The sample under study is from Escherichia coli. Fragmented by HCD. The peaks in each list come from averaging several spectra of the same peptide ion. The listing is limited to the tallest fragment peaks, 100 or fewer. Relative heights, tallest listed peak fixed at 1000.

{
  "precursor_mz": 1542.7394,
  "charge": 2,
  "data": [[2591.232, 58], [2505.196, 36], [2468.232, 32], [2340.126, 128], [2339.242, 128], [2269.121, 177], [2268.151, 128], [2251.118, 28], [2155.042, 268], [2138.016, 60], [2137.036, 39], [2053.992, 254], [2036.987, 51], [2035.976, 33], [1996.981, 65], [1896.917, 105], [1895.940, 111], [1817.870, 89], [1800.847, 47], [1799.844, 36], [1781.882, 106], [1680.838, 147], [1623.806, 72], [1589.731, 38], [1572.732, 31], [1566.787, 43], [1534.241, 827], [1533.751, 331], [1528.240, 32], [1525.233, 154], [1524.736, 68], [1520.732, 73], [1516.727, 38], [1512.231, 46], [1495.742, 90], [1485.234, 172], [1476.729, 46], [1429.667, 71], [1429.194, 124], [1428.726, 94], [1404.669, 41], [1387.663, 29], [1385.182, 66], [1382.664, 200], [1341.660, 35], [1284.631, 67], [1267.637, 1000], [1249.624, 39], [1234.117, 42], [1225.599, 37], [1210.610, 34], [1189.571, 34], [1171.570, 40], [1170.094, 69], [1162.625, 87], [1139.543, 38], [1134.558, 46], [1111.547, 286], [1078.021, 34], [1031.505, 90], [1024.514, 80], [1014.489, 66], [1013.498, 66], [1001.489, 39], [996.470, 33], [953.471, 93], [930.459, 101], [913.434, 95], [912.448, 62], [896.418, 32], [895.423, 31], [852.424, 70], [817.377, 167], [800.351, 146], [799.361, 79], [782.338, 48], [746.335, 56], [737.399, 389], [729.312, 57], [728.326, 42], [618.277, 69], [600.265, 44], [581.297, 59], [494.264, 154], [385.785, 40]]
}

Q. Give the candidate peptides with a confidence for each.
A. DLSSNTQALTGTNTGGAIDGVSATDRSPYSK
Confidence: 0.99

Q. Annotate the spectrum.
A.
y12+	1267.637
parent-NH3++	1534.241
y6+	737.399
parent-H2O++	1533.751
y10+	1111.547
y22+	2155.042
y21+	2053.992
y13+	1382.664
y23+ isotope	2269.121
y30++	1485.234
b8+	817.377
y4+	494.264
y17+	1680.838
b8-NH3+	800.351
y23+	2268.151
y19+	1895.940
y18+	1781.882
y19+ isotope	1896.917
b9+	930.459
b9-NH3+	913.434
y8+	953.471
y14+	1495.742
b10+	1031.505
b19+	1817.870
y9+	1024.514
b8-H2O+	799.361
y16+	1623.806
y7+	852.424
y24++	1170.094
b6+	618.277
y26++	1284.631
y28++	1385.182
b10-H2O+	1013.498
b10-NH3+	1014.489
y20+	1996.981
b9-H2O+	912.448
y22-NH3+	2138.016
y5+	581.297
b27+	2591.232
b7-NH3+	729.312
b7+	746.335
y21-NH3+	2036.987
b19-NH3+	1800.847
y30-NH3++	1476.729
y23++	1134.558
b6-H2O+	600.265
y15+	1566.787
b7-H2O+	728.326
y25++	1234.117
b14+	1404.669
b12-H2O+	1171.570
y22-H2O+	2137.036
y12-H2O+	1249.624
b17+	1589.731
y25-NH3++	1225.599
b19-H2O+	1799.844
y27++	1341.660
b12+	1189.571
y22++	1078.021
y11+	1210.610
y21-H2O+	2035.976
b17-NH3+	1572.732
y23-NH3+	2251.118

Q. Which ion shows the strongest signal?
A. m/z 1267.637 is identified as y12+, representing the last 12 residues (GVSATDRSPYSK), charge 1+.

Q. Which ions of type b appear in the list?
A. b6, b7, b8, b9, b10, b12, b14, b17, b19 and b27.